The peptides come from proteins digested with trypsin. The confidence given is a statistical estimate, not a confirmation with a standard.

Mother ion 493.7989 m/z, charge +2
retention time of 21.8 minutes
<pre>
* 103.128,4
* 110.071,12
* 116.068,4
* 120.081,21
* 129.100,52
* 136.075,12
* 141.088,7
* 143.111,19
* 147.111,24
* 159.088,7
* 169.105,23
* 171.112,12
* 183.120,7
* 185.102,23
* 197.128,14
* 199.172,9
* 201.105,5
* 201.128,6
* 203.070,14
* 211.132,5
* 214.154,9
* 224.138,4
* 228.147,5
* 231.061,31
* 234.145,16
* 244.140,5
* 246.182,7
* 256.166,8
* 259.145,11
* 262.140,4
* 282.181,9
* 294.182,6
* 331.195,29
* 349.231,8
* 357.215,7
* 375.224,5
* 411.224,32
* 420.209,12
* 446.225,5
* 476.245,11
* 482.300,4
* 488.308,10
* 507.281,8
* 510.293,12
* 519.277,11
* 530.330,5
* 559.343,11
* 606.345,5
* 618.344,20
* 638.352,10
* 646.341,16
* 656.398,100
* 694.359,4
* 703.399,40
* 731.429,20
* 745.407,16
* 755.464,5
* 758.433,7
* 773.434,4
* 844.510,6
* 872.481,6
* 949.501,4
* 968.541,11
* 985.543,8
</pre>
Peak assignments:
| m/z | ion |
|---|---|
| 147.111 | y1 +K |
| 262.140 | y2 +D |
| 420.209 | y4 +SA |
| 519.277 | y5 +V |
| 618.344 | y6 +V |
| 731.429 | y7 +L |
| 844.510 | y8 +I |
| 256.166 | b3 +AAI |
| 357.215 | y7-18^2 |
Sequence: AAILVVSADK - 90%
PTMs: none
Molecular formula: C44H79N11O14
Error: +2.5 ppm
Cleavages seen: 7 of 9
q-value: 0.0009
Observed mass: 985.583 Da
Residues the ladder does not order: S7-A8